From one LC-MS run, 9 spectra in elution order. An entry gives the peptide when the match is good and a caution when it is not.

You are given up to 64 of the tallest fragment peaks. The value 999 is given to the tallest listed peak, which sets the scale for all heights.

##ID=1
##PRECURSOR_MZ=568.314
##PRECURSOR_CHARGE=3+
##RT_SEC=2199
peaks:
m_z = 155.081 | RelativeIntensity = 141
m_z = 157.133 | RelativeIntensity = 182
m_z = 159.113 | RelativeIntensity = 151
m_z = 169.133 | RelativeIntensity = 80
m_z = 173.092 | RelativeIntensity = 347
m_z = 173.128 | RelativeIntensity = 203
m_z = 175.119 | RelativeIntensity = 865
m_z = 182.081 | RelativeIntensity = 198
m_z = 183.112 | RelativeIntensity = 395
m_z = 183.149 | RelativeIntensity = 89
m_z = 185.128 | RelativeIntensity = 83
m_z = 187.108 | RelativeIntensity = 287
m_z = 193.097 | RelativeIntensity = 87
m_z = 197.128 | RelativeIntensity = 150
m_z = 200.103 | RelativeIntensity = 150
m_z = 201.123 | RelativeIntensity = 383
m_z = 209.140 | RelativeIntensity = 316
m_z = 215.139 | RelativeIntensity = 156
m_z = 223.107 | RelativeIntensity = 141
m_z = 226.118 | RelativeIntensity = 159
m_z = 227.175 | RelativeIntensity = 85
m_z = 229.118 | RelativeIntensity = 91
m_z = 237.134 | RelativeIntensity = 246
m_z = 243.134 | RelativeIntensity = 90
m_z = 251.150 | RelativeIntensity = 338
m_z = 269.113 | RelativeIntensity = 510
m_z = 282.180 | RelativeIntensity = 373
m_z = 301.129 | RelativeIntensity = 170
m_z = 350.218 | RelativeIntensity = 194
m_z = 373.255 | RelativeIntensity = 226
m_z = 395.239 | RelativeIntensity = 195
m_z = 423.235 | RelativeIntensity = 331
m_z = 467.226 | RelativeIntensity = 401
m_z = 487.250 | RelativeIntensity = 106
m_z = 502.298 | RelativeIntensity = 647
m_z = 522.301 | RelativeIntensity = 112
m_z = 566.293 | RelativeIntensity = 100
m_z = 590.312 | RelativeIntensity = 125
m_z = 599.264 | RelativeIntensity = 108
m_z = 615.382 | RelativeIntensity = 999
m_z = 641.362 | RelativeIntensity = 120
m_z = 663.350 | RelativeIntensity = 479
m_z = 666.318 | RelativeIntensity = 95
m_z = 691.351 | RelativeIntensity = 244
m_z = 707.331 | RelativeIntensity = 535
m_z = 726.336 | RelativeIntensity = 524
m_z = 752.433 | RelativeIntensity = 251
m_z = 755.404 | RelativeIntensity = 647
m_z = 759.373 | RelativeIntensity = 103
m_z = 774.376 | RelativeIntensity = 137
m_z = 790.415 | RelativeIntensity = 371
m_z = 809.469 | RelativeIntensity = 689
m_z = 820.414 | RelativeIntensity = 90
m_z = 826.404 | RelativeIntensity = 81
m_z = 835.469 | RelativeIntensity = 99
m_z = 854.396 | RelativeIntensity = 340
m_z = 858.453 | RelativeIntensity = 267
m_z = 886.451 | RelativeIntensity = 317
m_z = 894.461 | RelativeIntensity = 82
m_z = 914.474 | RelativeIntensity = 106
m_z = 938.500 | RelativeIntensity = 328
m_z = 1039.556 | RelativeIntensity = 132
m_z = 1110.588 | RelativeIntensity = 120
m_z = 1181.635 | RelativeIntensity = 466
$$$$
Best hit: TALHVAATEGHIEVVR (confidence 0.99)
Labelled peaks: 155.081 [b2-H2O], 173.092 [b2], 175.119 [y1], 350.218 [int. LHV], 373.255 [y3], 395.239 [a4], 423.235 [b4], 502.298 [y4], 522.301 [b5], 615.382 [y5], 752.433 [y6], 809.469 [y7], 894.461 [b9], 938.500 [y8], 1039.556 [y9], 1110.588 [y10], 1181.635 [y11]

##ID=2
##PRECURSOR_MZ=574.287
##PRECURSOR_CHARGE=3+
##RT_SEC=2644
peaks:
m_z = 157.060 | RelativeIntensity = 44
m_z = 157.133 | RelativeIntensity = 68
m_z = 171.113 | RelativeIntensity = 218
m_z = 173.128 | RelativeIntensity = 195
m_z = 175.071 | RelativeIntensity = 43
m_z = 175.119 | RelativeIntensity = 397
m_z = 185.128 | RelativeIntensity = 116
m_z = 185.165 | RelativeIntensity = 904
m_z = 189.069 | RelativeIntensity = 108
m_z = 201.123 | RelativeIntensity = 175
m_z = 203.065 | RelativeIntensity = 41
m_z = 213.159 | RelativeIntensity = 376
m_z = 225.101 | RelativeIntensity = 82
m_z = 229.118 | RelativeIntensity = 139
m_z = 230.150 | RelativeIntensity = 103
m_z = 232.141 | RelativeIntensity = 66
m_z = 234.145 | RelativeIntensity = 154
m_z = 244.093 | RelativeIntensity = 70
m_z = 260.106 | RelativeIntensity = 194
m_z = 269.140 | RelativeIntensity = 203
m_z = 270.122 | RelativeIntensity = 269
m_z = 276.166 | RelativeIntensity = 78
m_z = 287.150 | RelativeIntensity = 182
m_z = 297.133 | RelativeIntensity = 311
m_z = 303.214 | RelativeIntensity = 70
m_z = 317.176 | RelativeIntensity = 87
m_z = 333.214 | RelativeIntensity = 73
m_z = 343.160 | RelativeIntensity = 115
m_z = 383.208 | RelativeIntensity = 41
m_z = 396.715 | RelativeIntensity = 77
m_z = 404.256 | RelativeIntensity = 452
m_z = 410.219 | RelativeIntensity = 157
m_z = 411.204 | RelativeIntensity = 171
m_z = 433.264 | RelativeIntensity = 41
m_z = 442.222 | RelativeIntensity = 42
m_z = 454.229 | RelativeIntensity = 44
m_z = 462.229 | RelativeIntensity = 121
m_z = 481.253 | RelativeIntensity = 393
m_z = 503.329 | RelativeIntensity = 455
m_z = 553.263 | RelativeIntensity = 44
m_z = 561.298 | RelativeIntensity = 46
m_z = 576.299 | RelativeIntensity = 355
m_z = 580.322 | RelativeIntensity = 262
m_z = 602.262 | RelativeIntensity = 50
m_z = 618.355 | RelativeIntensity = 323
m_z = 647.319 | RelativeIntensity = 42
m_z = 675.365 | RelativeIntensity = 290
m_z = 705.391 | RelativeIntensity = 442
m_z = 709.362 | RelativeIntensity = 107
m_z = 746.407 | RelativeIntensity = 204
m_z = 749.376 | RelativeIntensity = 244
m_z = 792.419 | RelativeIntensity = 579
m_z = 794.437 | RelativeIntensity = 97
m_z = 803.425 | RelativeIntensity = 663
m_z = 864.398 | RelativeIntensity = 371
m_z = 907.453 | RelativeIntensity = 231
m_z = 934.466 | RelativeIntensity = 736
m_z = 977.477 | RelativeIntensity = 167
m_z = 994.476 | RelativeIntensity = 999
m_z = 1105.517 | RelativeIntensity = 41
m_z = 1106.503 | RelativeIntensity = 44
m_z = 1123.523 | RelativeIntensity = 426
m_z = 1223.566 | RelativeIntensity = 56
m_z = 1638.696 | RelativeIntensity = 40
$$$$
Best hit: QWIAVESDSSDVTKR (confidence 0.99)
Labelled peaks: 157.060 [int. SS-H2O], 157.133 [int. IA-CO], 171.113 [int. AV], 173.128 [int. VT-CO], 175.071 [int. SS], 175.119 [y1], 185.128 [int. IA], 201.123 [int. VT], 203.065 [int. SD], 229.118 [int. VE], 230.150 [int. TK], 287.150 [a2], 297.133 [b2-H2O], 303.214 [y2], 396.715 [y7++], 404.256 [y3], 410.219 [b3-H2O], 411.204 [b3-NH3], 454.229 [y8++], 481.253 [b4-H2O], 503.329 [y4], 553.263 [y10-H2O++], 580.322 [b5-H2O], 618.355 [y5], 647.319 [y12++], 705.391 [y6], 709.362 [b6-H2O], 792.419 [y7], 907.453 [y8], 994.476 [y9], 1105.517 [y10-H2O], 1106.503 [y10-NH3], 1123.523 [y10]
Probably mixed in: VIMGAVGDAVSK, charge 2, m/z 573.81; its peaks: 213.159 [b2], 234.145 [y2], 333.214 [y3], 576.299 [y6], 675.365 [y7], 746.407 [y8], 803.425 [y9], 934.466 [y10]

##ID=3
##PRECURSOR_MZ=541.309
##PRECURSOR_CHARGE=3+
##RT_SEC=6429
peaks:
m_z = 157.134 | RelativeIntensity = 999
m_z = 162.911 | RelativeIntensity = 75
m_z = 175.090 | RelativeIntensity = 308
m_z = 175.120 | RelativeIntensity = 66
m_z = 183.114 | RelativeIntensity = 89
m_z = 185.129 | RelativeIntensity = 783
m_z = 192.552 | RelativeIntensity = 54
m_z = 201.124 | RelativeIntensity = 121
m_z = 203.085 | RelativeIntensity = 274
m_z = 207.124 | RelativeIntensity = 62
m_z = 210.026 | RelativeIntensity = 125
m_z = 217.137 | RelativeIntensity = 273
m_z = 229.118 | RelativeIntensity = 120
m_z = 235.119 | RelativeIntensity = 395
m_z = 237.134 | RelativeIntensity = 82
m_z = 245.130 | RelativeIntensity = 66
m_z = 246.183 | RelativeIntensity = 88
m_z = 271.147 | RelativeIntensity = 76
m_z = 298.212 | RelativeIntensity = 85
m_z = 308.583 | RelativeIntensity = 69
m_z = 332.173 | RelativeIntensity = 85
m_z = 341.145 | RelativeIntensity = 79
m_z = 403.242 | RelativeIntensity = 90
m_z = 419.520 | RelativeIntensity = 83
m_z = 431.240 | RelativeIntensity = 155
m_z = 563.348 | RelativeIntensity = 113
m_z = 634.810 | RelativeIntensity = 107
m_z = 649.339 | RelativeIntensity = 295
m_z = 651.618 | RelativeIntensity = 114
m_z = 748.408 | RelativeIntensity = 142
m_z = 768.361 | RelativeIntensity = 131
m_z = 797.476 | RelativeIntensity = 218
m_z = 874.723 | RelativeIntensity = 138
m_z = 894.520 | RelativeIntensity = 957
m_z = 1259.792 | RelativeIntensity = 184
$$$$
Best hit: AIIAMLDPPHVFAVK (confidence 0.65); alternatively AILAMLDPPHVFAVK (confidence 0.25)
Leucine and isoleucine cannot be told apart here.
Labelled peaks (top candidate): 157.134 [a2], 175.090 [int. AM-CO], 185.129 [b2], 201.124 [int. LD-CO], 203.085 [int. AM], 207.124 [int. PH-CO], 217.137 [int. ML-CO], 229.118 [int. LD], 235.119 [int. PH], 237.134 [int. HV], 245.130 [int. ML], 246.183 [y2], 298.212 [b3], 332.173 [int. PPH], 431.240 [int. PPHV], 563.348 [y5], 797.476 [y7], 894.520 [y8]

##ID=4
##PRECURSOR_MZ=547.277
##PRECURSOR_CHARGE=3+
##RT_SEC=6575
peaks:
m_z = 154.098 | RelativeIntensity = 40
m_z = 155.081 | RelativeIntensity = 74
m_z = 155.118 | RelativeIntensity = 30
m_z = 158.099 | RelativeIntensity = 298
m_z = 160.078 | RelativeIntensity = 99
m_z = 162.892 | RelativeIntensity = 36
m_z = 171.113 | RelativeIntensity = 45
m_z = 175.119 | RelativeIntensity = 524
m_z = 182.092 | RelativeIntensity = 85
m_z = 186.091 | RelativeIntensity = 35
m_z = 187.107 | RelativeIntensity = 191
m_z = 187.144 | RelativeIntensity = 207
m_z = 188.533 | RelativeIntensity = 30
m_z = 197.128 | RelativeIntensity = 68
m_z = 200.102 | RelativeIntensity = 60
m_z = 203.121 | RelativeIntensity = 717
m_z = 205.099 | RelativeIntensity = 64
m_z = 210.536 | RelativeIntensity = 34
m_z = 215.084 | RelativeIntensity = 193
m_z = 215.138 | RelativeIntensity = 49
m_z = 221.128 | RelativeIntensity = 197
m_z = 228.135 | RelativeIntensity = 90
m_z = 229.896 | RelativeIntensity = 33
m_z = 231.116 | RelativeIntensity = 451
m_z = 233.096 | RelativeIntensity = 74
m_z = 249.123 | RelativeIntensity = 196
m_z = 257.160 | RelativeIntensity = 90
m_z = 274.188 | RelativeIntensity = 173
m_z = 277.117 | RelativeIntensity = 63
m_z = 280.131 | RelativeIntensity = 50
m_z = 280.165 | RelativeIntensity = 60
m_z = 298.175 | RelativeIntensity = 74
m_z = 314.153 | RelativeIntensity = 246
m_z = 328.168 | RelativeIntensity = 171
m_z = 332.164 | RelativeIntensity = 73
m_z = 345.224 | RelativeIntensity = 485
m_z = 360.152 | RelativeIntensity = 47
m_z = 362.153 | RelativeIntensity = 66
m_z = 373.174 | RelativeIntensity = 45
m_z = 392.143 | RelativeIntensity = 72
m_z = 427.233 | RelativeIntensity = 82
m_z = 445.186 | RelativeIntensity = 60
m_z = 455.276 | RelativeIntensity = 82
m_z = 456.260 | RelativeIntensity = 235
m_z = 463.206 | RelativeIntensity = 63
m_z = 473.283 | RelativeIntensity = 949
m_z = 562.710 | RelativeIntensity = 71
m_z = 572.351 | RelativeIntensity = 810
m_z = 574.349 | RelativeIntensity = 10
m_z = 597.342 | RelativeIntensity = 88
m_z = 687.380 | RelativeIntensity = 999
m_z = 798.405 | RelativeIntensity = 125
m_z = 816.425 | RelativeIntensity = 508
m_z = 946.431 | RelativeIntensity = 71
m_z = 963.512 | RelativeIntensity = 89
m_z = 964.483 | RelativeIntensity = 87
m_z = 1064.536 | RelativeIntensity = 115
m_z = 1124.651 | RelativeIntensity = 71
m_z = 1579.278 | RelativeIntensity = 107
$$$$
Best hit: MVMTLTFEDVQAVR (confidence 0.99)
Labelled peaks: 171.113 [int. AV], 175.119 [y1], 187.144 [int. TL-CO], 197.128 [int. TL-H2O], 200.102 [int. QA], 203.121 [a2], 205.099 [int. MT-CO], 215.084 [int. MT-H2O], 215.138 [int. TL], 221.128 [int. TF-CO], 228.135 [int. VQ], 231.116 [b2], 233.096 [int. MT], 249.123 [int. TF], 257.160 [y2-NH3], 274.188 [y2], 277.117 [int. FE], 314.153 [int. VMT-H2O], 332.164 [int. VMT], 345.224 [y3], 362.153 [b3], 392.143 [int. FED], 455.276 [y4-H2O], 456.260 [y4-NH3], 463.206 [b4], 473.283 [y4], 572.351 [y5], 687.380 [y6], 798.405 [y7-H2O], 816.425 [y7], 1064.536 [y9]

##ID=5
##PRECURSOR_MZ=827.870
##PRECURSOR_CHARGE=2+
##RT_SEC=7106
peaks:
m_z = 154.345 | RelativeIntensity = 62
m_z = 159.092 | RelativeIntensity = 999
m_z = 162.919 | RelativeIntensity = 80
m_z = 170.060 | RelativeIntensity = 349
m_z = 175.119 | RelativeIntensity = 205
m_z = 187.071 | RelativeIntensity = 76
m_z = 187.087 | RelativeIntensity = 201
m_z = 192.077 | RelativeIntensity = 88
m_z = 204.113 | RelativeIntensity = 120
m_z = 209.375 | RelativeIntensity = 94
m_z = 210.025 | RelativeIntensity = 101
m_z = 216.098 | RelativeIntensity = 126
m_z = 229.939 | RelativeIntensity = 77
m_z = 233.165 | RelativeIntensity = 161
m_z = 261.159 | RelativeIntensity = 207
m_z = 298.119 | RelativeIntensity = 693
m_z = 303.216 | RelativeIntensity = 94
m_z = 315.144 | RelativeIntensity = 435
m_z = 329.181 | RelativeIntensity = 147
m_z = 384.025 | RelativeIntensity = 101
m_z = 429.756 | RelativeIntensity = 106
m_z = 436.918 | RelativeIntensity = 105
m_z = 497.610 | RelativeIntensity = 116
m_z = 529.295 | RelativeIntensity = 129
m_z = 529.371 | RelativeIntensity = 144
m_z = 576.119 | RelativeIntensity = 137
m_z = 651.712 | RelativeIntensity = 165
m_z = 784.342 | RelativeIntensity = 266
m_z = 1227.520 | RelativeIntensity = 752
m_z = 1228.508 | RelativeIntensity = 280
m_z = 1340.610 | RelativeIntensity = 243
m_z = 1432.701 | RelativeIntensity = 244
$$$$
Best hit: WQIGEQEFEAMMR (confidence 0.90)
Labelled peaks: 159.092 [imm(W)], 175.119 [y1], 187.071 [int. GE], 298.119 [b2-NH3], 315.144 [b2], 784.342 [y6], 1227.520 [y10], 1340.610 [y11]

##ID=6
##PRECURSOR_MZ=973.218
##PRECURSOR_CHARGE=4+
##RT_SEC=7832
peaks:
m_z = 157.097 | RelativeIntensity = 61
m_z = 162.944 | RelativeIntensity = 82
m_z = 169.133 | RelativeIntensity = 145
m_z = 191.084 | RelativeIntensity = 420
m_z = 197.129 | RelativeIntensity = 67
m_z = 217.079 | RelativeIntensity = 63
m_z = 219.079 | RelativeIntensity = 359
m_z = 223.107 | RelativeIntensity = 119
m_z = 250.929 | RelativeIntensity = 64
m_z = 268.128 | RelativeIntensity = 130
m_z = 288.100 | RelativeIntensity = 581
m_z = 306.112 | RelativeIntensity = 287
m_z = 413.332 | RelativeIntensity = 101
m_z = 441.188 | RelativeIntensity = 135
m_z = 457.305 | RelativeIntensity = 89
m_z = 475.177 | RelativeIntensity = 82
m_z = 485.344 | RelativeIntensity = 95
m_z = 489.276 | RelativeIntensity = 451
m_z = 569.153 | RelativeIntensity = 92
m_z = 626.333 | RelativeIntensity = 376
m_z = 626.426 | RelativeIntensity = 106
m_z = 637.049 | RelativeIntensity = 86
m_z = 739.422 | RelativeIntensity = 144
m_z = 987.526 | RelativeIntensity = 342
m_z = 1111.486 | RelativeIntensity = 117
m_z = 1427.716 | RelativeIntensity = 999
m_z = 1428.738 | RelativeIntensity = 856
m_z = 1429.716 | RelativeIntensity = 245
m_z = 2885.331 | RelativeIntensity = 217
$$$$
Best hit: SMSYPSTGLSEEDLSHIGQVASSVPVEDFTIHGGLSR (confidence 0.60)
Labelled peaks: 169.133 [int. VP-CO], 191.084 [a2], 197.129 [int. VP], 217.079 [int. SE], 219.079 [b2], 288.100 [b3-H2O], 306.112 [b3], 489.276 [y5], 626.333 [y6], 739.422 [y7], 987.526 [y9], 1427.716 [y13], 2885.331 [b28-H2O]

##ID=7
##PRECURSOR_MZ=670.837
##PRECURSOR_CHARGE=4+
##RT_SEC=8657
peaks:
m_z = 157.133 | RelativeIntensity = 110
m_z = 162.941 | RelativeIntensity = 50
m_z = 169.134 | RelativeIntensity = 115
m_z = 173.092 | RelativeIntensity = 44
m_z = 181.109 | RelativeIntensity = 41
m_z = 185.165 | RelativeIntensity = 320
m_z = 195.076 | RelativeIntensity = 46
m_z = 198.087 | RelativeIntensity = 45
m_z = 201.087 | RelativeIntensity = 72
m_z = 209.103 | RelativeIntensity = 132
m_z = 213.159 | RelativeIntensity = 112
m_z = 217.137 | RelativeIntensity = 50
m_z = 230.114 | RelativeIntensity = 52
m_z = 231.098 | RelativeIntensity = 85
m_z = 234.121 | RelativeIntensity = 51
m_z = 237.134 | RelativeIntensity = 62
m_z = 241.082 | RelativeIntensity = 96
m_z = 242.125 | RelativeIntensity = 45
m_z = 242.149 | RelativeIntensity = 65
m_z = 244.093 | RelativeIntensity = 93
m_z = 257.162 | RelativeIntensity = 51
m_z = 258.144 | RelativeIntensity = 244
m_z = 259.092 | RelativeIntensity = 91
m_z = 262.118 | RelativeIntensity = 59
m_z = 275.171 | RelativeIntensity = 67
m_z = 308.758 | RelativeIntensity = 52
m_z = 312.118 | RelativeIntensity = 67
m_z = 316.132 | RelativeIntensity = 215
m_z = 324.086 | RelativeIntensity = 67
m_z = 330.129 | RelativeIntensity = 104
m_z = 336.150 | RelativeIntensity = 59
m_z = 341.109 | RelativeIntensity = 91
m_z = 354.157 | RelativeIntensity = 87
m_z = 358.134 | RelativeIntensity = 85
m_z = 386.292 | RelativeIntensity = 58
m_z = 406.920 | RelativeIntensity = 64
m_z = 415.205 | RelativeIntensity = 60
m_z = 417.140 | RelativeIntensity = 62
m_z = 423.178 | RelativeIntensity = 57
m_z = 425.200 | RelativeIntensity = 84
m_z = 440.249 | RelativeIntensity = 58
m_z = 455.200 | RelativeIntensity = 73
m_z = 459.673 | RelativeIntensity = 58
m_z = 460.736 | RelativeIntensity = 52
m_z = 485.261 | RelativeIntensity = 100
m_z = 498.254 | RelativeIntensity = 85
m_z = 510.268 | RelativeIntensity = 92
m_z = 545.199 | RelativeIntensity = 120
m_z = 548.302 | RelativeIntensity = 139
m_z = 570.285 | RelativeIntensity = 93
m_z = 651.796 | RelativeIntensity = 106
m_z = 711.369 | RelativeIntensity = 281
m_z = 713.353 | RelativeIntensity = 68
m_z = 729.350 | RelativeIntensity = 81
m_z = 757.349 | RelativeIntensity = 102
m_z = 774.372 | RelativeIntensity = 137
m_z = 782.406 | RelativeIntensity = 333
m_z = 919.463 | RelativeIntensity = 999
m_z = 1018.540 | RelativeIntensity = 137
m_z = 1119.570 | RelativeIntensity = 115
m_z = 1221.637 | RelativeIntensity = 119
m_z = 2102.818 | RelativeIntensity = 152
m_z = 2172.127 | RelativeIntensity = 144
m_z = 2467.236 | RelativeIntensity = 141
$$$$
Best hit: VIQDNFGIEEALMTTVHAYTATQK (confidence 0.90)
Labelled peaks: 173.092 [int. TA], 181.109 [int. HA-CO], 185.165 [a2], 201.087 [int. EA], 209.103 [int. HA], 213.159 [b2], 230.114 [int. TQ], 231.098 [int. EE-CO], 234.121 [int. NF-CO], 237.134 [int. VH], 241.082 [int. EE-H2O], 242.149 [int. IQ], 244.093 [int. QD], 257.162 [y2-H2O], 258.144 [y2-NH3], 259.092 [int. EE], 262.118 [int. NF], 275.171 [y2], 312.118 [int. EEA-H2O], 330.129 [int. EEA], 358.134 [int. QDN], 548.302 [y5], 570.285 [b5], 711.369 [y6], 757.349 [b7-NH3], 774.372 [b7], 782.406 [y7], 919.463 [y8], 1018.540 [y9], 1119.570 [y10]

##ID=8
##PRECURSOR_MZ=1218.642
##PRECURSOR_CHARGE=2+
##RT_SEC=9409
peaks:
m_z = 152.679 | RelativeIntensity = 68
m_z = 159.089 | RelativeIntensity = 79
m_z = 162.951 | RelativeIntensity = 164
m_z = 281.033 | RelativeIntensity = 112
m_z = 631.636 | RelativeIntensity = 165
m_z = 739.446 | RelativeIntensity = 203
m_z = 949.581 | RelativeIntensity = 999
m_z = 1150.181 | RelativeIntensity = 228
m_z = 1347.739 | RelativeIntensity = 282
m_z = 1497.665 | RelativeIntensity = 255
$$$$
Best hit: FLEEFVNPLGPEDPLPVAPLSR (confidence 0.60)
Labelled peaks: 739.446 [y7], 949.581 [y9], 1347.739 [y13]

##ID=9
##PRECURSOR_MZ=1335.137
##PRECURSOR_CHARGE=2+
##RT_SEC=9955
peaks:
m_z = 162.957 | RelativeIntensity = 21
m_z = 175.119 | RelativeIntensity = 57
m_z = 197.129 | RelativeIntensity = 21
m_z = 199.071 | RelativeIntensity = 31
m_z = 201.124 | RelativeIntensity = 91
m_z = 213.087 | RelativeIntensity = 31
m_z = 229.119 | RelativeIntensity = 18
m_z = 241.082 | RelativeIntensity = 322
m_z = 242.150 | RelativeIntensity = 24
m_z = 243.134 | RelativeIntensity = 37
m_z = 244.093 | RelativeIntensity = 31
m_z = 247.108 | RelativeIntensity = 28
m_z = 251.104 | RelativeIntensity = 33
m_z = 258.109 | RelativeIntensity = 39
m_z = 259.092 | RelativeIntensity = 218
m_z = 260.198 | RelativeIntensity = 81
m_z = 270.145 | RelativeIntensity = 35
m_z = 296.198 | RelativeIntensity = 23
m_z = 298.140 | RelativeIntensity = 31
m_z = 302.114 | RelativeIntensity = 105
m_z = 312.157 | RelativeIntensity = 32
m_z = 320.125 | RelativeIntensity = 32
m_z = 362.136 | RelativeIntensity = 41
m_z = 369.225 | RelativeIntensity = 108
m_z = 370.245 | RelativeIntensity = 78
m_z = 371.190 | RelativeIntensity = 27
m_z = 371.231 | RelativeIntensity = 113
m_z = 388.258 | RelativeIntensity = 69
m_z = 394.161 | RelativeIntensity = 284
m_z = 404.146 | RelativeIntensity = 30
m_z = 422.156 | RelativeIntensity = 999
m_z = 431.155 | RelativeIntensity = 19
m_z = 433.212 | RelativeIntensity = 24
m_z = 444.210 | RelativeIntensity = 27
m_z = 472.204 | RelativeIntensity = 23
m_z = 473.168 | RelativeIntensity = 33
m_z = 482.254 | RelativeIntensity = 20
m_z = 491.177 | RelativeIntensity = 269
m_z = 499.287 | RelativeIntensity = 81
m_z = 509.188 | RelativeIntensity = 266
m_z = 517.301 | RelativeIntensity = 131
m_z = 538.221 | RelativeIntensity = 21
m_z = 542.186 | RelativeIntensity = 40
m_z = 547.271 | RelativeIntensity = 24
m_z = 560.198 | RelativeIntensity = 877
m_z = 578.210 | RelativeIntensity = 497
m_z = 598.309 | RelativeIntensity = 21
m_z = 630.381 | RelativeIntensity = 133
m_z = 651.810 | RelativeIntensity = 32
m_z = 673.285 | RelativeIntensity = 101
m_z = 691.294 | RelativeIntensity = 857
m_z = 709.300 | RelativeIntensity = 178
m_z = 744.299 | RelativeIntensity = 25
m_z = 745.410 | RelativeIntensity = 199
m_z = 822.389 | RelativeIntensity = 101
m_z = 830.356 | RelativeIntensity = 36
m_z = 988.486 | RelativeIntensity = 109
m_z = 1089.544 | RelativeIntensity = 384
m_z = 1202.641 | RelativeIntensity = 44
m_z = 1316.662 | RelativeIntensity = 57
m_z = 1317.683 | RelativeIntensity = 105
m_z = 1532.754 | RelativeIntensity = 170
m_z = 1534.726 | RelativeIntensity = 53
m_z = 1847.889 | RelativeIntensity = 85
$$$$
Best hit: (ac)-SEYSSLLSDLSENITNEDLEQLK (confidence 0.99)
Labelled peaks: 201.124 [int. SL], 229.119 [int. DL], 241.082 [b2-H2O], 242.150 [int. QL], 243.134 [int. LE], 244.093 [int. EN], 251.104 [int. YS], 258.109 [int. EQ], 259.092 [b2], 260.198 [y2], 370.245 [y3-H2O], 371.190 [int. LEQ], 371.231 [y3-NH3], 388.258 [y3], 394.161 [a3], 404.146 [b3-H2O], 422.156 [b3], 444.210 [int. LSEN], 472.204 [int. NEDL], 491.177 [b4-H2O], 499.287 [y4-H2O], 509.188 [b4], 517.301 [y4], 578.210 [b5-H2O], 630.381 [y5], 691.294 [b6-H2O], 709.300 [b6], 745.410 [y6], 822.389 [b7], 988.486 [y8], 1089.544 [y9], 1202.641 [y10], 1316.662 [y11], 1532.754 [y13], 1847.889 [y16]

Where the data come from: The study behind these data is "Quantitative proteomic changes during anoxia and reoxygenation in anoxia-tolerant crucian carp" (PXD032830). Tissue lysis, acetone precipitation, reduction and alkylation, trypsin digestion, ZipTip C18 cleanup; nano-LC on a 50 cm PepMap C18 column with a Q Exactive, data-dependent top-10 HCD, label-free quantification. Sample conditions: organism: Carassius carassius. The digest was prepared with trypsin. The instrument was Q Exactive.